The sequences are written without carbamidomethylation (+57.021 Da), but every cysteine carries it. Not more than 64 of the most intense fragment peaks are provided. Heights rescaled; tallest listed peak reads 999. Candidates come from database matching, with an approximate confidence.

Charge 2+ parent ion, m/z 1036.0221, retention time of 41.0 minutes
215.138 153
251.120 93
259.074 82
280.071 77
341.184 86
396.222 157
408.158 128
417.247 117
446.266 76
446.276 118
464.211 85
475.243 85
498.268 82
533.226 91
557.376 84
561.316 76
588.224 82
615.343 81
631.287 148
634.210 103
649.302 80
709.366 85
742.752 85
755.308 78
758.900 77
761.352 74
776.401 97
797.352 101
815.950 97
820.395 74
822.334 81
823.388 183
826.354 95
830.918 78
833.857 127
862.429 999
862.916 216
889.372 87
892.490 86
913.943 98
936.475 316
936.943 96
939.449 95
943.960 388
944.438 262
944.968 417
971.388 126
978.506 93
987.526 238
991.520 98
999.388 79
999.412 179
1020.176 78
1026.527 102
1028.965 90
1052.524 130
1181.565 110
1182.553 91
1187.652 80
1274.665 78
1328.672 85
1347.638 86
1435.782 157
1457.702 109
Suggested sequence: ALYPGIQFEIIAM(+15.99)STTGDK (90%)
Modifications: oxidation on M13
Chemical formula: C93H147N21O30S
Explained intensity: 24%
Taxon: Mus musculus
Fragment assignments: 396.222 (int PGIQ), 615.343 (b6), 826.354 (y8), 862.429 (y16++), 939.449 (y9), 943.960 (y17++), 1052.524 (y10), 1181.565 (y11)

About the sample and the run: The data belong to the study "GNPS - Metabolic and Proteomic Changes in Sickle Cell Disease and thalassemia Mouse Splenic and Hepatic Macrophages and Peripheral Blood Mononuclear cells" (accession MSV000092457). The biological material was derived from Mus musculus. Sample conditions: material: spleen macrophages; health: beta-thalassemia; genotype: Hbbth3/+ (heterozygous beta1/beta2 globin deletion). The peptides come from proteins digested with trypsin. The peptides were measured on timsTOF Pro 2.